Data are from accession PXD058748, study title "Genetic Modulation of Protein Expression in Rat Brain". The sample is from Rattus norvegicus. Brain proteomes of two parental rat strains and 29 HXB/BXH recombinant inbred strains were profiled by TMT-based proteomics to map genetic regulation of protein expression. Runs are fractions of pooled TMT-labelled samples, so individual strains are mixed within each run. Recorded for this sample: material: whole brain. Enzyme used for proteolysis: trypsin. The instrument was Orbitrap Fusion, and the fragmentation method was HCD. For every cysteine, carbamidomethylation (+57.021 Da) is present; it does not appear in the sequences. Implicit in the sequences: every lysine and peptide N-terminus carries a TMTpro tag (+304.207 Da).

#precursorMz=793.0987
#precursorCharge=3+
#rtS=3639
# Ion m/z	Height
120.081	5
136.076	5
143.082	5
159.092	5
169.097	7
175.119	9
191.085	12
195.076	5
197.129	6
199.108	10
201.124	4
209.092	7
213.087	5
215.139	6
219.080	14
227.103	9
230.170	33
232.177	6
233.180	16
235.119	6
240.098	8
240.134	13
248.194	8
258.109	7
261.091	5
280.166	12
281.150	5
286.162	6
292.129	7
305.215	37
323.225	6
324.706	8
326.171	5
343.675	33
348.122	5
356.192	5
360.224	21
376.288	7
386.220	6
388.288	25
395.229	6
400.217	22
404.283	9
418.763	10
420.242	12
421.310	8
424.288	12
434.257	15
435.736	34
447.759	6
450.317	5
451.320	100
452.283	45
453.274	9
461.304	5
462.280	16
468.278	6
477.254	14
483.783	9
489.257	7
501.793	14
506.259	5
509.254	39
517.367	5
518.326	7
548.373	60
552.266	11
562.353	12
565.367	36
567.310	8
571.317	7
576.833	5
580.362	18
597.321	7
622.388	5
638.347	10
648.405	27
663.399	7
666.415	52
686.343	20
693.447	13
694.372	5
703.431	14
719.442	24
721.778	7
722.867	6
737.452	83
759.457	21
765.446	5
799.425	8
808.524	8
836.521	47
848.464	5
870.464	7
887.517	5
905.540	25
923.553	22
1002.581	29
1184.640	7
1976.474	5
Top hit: FLTAVSMEQPEM[+15.9949]LEK
Conf.: low, 55%
Runners-up: FLTAVSM[+15.9949]EQPEMLEK, very low, 30%
These differ only in where the modification sits.
Protein match: Glutathione S-transferase kappa 1 (Gstk1, P24473); Precursor neutral mass: 2376.274 Da
Identified fragments (top candidate): 451.320: y1; 737.452: b4; 666.415: b3; 836.521: b5; 452.283: b1; 305.215: whole tag; 565.367: b2; 1002.581: y6-CH4SO; 648.405: b3-H2O; 905.540: b6-H2O; 719.442: b4-H2O; 923.553: b6; 580.362: y2; 693.447: y3; 562.353: y2-H2O; 424.288: a1; 808.524: a5; 120.081: immonium F; 348.122: int(SME)
Likely interfering peptide: EHDLAM[+15.9949]INQLLDDPK (3+), giving 548.373: y2; 571.317: b2; 663.399: y3; 686.343: b3; 799.425: b4; 870.464: b5